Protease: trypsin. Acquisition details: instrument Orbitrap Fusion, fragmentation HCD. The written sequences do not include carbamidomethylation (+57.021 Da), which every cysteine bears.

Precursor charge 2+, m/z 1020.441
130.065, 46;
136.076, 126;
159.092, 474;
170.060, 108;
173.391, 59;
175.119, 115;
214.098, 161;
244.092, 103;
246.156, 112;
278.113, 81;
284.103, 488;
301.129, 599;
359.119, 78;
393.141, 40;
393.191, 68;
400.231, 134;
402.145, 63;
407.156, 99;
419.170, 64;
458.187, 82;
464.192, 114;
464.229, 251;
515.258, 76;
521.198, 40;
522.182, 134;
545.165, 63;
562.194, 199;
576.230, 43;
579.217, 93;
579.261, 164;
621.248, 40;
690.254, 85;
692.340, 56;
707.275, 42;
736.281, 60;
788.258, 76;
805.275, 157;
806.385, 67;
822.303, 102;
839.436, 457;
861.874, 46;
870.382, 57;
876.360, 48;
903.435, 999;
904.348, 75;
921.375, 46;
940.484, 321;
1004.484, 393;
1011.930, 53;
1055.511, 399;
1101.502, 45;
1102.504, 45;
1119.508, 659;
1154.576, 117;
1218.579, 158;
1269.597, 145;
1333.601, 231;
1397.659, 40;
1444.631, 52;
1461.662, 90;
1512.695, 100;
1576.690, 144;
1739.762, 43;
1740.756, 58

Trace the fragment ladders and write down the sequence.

A precursor at m/z 1020.441 with charge 2+ means a neutral mass of 2038.867 Da.

Here is the y series, read from the C-terminus and starting from water plus a proton (19.018):
y1 175.119: +156.101 = R
y2 246.156: +71.037 = A
y3 393.191: +147.035 = M(+15.99)
y4 464.229: +71.038 = A
y5 579.261: +115.032 = D
y6 692.340: +113.079 = L/I
y7 806.385: +114.045 = N
y8 903.435: +97.050 = P
y9 1004.484: +101.049 = T
y10 1119.508: +115.024 = D
y11 1218.579: +99.071 = V
y12 1333.601: +115.022 = D
y13 1461.662: +128.061 = Q
y14 1576.690: +115.028 = D
y15 1739.762: +163.072 = Y
Subtracting the last y ion from MH+: 300.11 = a mass that would fit H + Y, or N + W

b series, N-terminal end first, starting from the mass of a proton (1.007):
b2 301.129: +300.122 = a mass that would fit H + Y, or N + W
b3 464.192: +163.063 = Y
b4 579.217: +115.025 = D
b5 707.275: +128.058 = Q
b6 822.303: +115.028 = D
b7 921.375: +99.072 = V

Together the steps give [300.122]YDQDVDTPNLDAM[+15.9949]AR, with each open stretch written as its mass. I and L are not distinguished.

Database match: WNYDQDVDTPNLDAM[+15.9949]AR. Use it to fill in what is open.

- WN: calculated 300.122, observed 300.122
Whole peptide: calculated 2038.869 Da, measured 2038.867.

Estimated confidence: confident
Peak identities:
- 136.076: imm(Y)
- 159.092: imm(W)
- 175.119: y1
- 244.092: DQ internal
- 246.156: y2
- 278.113: NY internal
- 284.103: b2-17
- 301.129: b2
- 359.119: DQD internal
- 393.141: NYD internal
- 393.191: y3
- 400.231: y4-64
- 407.156: YDQ internal
- 458.187: DQDV internal
- 464.192: b3
- 464.229: y4
- 515.258: y5-64
- 521.198: NYDQ internal
- 522.182: YDQD internal
- 562.194: b4-17
- 579.217: b4
- 579.261: y5
- 690.254: b5-17
- 692.340: y6
- 707.275: b5
- 805.275: b6-17
- 806.385: y7
- 822.303: b6
- 839.436: y8-64
- 861.874: y15-17(2+)
- 870.382: y15(2+)
- 903.435: y8
- 904.348: b7-17
- 921.375: b7
- 940.484: y9-64
- 1004.484: y9
- 1011.930: precursor-17(2+)
- 1055.511: y10-64
- 1101.502: y10-18
- 1102.504: y10-18 M+1
- 1119.508: y10
- 1154.576: y11-64
- 1218.579: y11
- 1333.601: y12
- 1397.659: y13-64
- 1444.631: y13-17
- 1461.662: y13
- 1512.695: y14-64
- 1576.690: y14
- 1739.762: y15
- 1740.756: y15 M+1